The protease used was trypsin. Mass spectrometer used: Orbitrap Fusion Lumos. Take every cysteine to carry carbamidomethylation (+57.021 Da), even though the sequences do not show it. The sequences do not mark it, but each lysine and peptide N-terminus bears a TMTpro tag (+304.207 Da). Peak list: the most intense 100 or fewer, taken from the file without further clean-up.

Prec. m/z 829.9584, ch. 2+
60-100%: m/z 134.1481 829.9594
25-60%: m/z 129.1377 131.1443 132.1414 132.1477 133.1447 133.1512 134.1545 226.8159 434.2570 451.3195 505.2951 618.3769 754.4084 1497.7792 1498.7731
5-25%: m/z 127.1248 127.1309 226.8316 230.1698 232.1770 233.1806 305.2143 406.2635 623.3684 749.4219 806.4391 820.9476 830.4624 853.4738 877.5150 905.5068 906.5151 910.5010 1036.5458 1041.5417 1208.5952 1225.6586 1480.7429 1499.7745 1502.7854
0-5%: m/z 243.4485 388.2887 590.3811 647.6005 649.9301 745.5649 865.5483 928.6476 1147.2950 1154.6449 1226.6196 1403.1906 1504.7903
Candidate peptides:
* EALMGVMGDK (99%)
Elemental formula: C59[13C]14H125N13[15N]4O21S2
Monoisotopic mass: 1657.9028 Da
Mass error: -0.4 ppm
Intensity explained: 77%
Bond coverage: 8 of 9
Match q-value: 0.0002
Residues the ladder does not order: G8-D9
Interpreted peaks: 127.1248 (reporter ion), 127.1309 (reporter ion), 129.1377 (reporter ion), 131.1443 (reporter ion), 132.1414 (reporter ion), 132.1477 (reporter ion), 133.1447 (reporter ion), 133.1512 (reporter ion), 134.1481 (reporter ion), 134.1545 (reporter ion), 305.2143 (cleaved tag), 406.2635 (a1), 434.2570 (b1), 451.3195 (y1), 505.2951 (b2), 590.3811 (a3), 618.3769 (b3), 623.3684 (y3), 749.4219 (b4), 754.4084 (y4), 806.4391 (b5), 820.9476 (parent-H2O++), 829.9594 (parent++), 830.4624 (parent++ isotope), 853.4738 (y5), 877.5150 (a6), 905.5068 (b6), 906.5151 (b6 isotope), 910.5010 (y6), 1036.5458 (b7), 1041.5417 (y7), 1208.5952 (b9), 1225.6586 (y9)